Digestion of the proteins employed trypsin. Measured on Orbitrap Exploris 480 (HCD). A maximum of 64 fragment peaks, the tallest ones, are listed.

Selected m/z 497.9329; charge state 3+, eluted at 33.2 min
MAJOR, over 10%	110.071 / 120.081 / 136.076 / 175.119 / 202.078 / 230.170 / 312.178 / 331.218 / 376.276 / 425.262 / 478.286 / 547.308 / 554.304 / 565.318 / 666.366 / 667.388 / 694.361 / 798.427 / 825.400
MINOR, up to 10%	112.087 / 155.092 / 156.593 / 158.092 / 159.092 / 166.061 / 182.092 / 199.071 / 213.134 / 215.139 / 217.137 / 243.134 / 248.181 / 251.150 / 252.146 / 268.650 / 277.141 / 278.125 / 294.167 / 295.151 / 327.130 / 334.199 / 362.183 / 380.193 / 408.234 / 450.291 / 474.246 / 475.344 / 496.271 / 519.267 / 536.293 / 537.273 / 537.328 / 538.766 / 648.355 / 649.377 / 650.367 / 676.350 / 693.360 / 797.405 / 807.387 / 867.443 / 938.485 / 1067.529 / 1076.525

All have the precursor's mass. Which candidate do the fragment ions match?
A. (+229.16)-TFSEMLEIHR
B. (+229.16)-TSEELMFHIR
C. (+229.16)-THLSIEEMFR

It is A, (+229.16)-TFSEMLEIHR.

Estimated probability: 99%
Fragment annotation: imm. H at 110.071; imm. R-NH3 at 112.087; imm. F at 120.081; y2²⁺ at 156.593; y1-NH3 at 158.092; y1 at 175.119; y3²⁺ at 213.134; internal-LE-CO at 215.139; intact tag at 230.170; internal-LE at 243.134; internal-IH at 251.150; y4-H2O²⁺ at 268.650; y2-H2O at 294.167; y2-NH3 at 295.151; y2 at 312.178; b1 at 331.218; y5²⁺ at 334.199; internal-EIH-H2O at 362.183; internal-EIH at 380.193; y3-NH3 at 408.234; y3 at 425.262; a2 at 450.291; b2 at 478.286; y4-H2O at 536.293; y4-NH3 at 537.273; a3 at 537.328; b3-H2O at 547.308; y4 at 554.304; b3 at 565.318; y5-H2O at 649.377; y5-NH3 at 650.367; a4 at 666.366; y5 at 667.388; b4-H2O at 676.350; b4 at 694.361; a5 at 797.405; y6 at 798.427; b5-H2O at 807.387; b5 at 825.400; b6 at 938.485; b7 at 1067.529